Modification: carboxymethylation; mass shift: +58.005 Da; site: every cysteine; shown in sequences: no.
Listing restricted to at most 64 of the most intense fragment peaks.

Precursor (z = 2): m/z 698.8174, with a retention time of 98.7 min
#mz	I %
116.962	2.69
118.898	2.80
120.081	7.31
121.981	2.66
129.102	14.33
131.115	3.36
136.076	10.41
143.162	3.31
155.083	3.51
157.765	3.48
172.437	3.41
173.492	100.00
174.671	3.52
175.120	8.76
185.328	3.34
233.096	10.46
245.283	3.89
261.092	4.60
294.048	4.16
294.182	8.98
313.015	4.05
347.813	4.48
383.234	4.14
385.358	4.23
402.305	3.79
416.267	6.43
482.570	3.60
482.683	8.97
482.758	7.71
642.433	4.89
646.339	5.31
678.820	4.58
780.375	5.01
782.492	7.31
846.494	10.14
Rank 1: VCCEGM(ox)LIQLR
Chance of being right: 0.99
Formula: C56H97N15O20S3; Explained intensity: 18%; Bonds covered: 5 of 10; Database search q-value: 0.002; Protein: PAT complex subunit CCDC47 (CCDC47, Q96A33); Protein positions: 213-223; Species: Homo sapiens; Residues the ladder does not order: V1-C2, C3-E4, G5-M6, Q9-L10
Fragment ions: y1 at 175.120; y3 at 416.267; y5 at 642.433; y7 at 846.494; b2 at 261.092; y7-CH4SO at 782.492; a2 at 233.096

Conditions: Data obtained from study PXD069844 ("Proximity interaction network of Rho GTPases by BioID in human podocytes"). Sampled organism(s): Homo sapiens. Sample details: material: immortalized podocytes, streptavidin pulldown; treatment: BioID bait Rac1; genotype: wild type. The peptides result from digestion with trypsin. Instrument: Orbitrap Fusion.